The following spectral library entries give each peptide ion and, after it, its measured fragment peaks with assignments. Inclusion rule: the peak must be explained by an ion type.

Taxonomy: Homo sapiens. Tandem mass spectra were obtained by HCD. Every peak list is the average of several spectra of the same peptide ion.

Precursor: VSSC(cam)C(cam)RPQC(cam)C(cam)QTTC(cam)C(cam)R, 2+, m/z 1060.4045
	[101.0710,57] (immonium Q)
	[112.0869,87] (immonium R-NH3)
	[133.0429,252] (immonium C(cam))
	[158.0925,61] (y1-NH3)
	[175.1189,280] (y1)
	[187.1077,69] (b2)
	[256.1290,81] (b3-H2O)
	[318.1233,168] (y2-NH3)
	[335.1499,211] (y2)
	[478.1537,180] (y3-NH3)
	[495.1800,128] (y3)
	[579.2029,76] (y4-NH3)
	[596.2276,144] (y4)
	[685.7574,64] (y10^2)
	[697.2741,139] (y5)
	[722.3062,70] (a6)
	[750.3022,272] (b6)
	[763.8087,57] (y11^2)
	[825.3358,55] (y6)
	[843.8229,73] (y12^2)
	[975.4123,84] (b8)
	[985.3604,105] (y7)
	[1051.4032,628] (precursor-H2O^2)
	[1051.8988,999] (precursor-NH3^2)
	[1145.3971,126] (y8)
	[1353.4866,86] (y10-NH3)
	[1370.5052,562] (y10)
	[1423.5393,90] (b11)
	[1509.5795,69] (y11-NH3)
Match probability: 0.99

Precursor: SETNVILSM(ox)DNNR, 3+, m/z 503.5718
	[175.1186,726] (y1)
	[189.0867,643] (a2)
	[217.0821,709] (b2)
	[315.1660,472] (int(TNV))
	[403.2036,927] (y3)
	[432.1720,499] (b4)
	[518.2325,665] (y4)
	[531.2408,817] (b5)
	[601.2729,342] (y5-CH4SO)
	[665.2662,504] (y5)
	[688.3024,999] (y6-CH4SO)
	[801.3843,882] (y7-CH4SO)
	[865.3831,511] (y7)
Match probability: 0.99